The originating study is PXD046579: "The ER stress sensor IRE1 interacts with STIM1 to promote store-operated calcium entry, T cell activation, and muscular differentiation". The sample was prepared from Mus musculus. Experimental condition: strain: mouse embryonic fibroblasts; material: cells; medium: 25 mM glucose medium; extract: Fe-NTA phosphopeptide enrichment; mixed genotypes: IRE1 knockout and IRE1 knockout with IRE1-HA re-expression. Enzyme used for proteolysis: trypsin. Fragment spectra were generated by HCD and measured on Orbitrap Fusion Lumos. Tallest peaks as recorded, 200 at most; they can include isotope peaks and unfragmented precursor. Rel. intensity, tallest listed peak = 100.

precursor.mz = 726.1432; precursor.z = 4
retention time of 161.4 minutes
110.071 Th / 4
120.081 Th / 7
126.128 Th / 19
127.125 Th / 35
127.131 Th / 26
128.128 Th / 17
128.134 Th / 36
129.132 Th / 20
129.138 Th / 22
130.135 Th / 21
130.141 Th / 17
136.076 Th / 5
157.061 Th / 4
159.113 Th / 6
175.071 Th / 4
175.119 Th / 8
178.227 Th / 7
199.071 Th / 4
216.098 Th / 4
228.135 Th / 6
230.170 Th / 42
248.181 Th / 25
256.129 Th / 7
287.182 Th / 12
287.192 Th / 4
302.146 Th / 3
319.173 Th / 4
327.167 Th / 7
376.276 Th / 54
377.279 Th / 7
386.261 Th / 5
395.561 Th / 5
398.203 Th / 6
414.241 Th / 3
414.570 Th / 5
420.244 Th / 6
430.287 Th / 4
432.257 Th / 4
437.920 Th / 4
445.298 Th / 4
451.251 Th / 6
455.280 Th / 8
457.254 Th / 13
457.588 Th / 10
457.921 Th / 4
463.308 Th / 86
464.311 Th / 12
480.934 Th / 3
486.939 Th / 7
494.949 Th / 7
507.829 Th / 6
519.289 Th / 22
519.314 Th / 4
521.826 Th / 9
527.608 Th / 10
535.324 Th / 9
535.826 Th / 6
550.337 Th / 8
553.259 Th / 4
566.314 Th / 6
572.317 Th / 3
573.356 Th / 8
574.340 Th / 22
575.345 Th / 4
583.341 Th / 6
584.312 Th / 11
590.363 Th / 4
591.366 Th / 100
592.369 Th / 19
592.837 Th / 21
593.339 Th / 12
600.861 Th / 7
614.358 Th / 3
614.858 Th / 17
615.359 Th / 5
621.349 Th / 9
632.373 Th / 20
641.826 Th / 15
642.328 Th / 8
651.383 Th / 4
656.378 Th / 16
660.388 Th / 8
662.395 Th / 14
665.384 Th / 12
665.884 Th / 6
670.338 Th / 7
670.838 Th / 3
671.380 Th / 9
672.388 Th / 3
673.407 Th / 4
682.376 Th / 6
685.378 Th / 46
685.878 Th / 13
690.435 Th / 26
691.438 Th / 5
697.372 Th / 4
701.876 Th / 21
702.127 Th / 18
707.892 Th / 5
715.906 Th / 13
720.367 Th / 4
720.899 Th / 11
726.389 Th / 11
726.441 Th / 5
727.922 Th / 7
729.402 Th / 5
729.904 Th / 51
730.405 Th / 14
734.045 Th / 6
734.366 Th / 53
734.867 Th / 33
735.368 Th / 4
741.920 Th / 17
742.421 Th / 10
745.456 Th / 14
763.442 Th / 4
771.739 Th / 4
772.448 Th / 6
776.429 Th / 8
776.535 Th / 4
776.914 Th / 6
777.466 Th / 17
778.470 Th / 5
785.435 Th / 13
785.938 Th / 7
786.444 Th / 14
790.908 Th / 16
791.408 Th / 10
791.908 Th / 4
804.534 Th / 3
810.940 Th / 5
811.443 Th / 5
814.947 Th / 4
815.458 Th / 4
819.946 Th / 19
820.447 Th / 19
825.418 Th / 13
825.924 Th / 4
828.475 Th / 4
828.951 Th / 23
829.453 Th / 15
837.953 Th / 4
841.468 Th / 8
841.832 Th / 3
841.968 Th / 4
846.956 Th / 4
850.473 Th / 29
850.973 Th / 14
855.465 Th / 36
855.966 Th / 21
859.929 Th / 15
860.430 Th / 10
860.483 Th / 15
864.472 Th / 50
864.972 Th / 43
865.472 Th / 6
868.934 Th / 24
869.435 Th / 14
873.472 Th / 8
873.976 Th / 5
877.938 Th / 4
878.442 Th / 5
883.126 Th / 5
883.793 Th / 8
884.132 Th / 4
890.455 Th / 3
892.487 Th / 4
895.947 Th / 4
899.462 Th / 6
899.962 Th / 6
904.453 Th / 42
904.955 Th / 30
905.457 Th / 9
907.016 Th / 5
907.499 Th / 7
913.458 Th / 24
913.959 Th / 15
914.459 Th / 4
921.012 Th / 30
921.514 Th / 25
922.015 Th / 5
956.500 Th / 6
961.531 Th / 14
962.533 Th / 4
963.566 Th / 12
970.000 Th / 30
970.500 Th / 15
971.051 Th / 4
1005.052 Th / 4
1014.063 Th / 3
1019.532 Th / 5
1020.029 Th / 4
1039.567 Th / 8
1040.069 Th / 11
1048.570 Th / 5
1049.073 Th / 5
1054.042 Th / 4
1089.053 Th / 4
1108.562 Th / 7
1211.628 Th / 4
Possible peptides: {"[TMT6plex]-GVS[Phospho]QEK[TMT6plex]DGQISSAIVSSVQSK[TMT6plex]": 0.99}
PTMs: a TMT 6/10/11-plex tag on the N-terminus, phosphorylation on S3, a TMT 6/10/11-plex tag on K6 and a TMT 6/10/11-plex tag on K21
Chemical formula: C112[13C]12H213N29[15N]3O44P
Share of listed intensity explained: 59%
Cleavages seen: 17 of 20
From protein: Splicing factor, suppressor of white-apricot homolog (Sfswap, Q3USH5)
Residues whose order the peaks leave open: Q4-K6
Fragment assignments: 376.276: y1, 463.308: y2, 591.366: y3, 690.435: y4, 777.466: y5, 963.566: y7, 287.192: b1, 386.261: b2, 553.259: b3, 584.312: b6++, 641.826: b7++, 670.338: b8++, 734.366: b9++, 790.908: b10++, 877.938: b12++, 913.458: b13++, 970.000: b14++, 1019.532: b15++, 445.298: y2-H2O, 573.356: y3-H2O, 287.182: y3-H2O++, 673.407: y4-NH3, 455.280: b3-H3PO4, 583.341: b4-H3PO4, 535.324: b6-H3PO4++, 592.837: b7-H3PO4++, 621.349: b8-H3PO4++, 685.378: b9-H3PO4++, 741.920: b10-H3PO4++, 785.435: b11-H3PO4++, 825.418: b11-H2O++, 828.951: b12-H3PO4++, 868.934: b12-H2O++, 864.472: b13-H3PO4++, 904.453: b13-H2O++, 921.012: b14-H3PO4++, 1014.063: b16-H3PO4++, 1054.042: b16-H2O++, 157.061: int(SS-H2O), 175.071: int(SS), 216.098: int(QS), 228.135: int(VQ), 230.170: tag ion, 126.128: tag reporter, 127.125: tag reporter, 127.131: tag reporter, 128.128: tag reporter, 128.134: tag reporter, 129.132: tag reporter, 129.138: tag reporter, 130.135: tag reporter, 130.141: tag reporter, 377.279: y1 M+1, 464.311: y2 M+1, 535.826: b6-H3PO4++ M+1, 592.369: y3 M+1, 593.339: b7-H3PO4++ M+1, 642.328: b7++ M+1, 670.838: b8++ M+1, 685.878: b9-H3PO4++ M+1, 691.438: y4 M+1, 734.867: b9++ M+1, 735.368: b9++ M+2, 742.421: b10-H3PO4++ M+1, 778.470: y5 M+1, 785.938: b11-H3PO4++ M+1, 791.408: b10++ M+1, 791.908: b10++ M+2, 825.924: b11-H2O++ M+1, 829.453: b12-H3PO4++ M+1, 864.972: b13-H3PO4++ M+1, 865.472: b13-H3PO4++ M+2, 869.435: b12-H2O++ M+1, 878.442: b12++ M+1, 904.955: b13-H2O++ M+1, 905.457: b13-H2O++ M+2, 913.959: b13++ M+1, 914.459: b13++ M+2, 921.514: b14-H3PO4++ M+1, 922.015: b14-H3PO4++ M+2, 970.500: b14++ M+1, 1020.029: b15++ M+1